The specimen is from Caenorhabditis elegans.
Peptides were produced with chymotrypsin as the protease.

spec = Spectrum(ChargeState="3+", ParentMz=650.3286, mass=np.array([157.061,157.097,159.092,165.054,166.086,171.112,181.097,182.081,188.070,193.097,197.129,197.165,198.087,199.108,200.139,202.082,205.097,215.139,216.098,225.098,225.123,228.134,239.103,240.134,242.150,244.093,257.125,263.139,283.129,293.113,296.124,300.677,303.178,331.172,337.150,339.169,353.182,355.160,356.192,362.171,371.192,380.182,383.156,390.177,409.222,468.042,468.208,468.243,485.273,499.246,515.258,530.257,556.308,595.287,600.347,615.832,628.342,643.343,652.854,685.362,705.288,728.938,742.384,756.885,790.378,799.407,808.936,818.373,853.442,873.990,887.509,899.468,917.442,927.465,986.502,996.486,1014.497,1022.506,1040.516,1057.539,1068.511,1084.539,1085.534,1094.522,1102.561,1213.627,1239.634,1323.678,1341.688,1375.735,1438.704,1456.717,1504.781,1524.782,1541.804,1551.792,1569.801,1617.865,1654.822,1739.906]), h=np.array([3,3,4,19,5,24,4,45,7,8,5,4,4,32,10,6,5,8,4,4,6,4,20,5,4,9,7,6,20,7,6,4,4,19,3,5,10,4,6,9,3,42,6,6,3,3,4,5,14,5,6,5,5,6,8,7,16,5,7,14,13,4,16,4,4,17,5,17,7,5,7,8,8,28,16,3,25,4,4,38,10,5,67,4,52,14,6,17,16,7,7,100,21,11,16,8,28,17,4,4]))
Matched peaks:
182.081 y1+ +Y
283.129 y2+ +T
380.182 y3+ +P
468.243 y8++
331.172 b3+ +SSR
515.258 b5+ +PS
628.342 b6+ +L
685.362 b7+ +G
742.384 b8+ +G
799.407 b9+ +G
927.465 b10+ +Q
1014.497 b11+ +S
1085.534 b12+ +A
1213.627 b13+ +K
1341.688 b14+ +Q
1456.717 b15+ +D
1569.801 b16+ +L
362.171 y3-H2O+
157.061 b2-H2O+
996.486 b11-H2O+
1068.511 b12-NH3+
1323.678 b14-H2O+
1438.704 b15-H2O+
1551.792 b16-H2O+
303.178 a3+
600.347 a6+
899.468 a10+
986.502 a11+
1057.539 a12+
1541.804 a16+
171.112 int(LG)
181.097 int(PT-H2O)
198.087 int(QS-H2O)
199.108 int(PT)
200.139 int(AK)
216.098 int(QS)
228.134 int(LGG)
244.093 int(QD)
485.273 int(KQDL)
Rank 1: SSRPSLGGGQSAKQDLPTY (secure, 99%)
Modifications: none
Molecular formula: C82H133N25O30
Theoretical neutral mass: 1947.9650 Da
Intensity explained: 62%
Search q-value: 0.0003
Precursor neutral mass: 1947.964 Da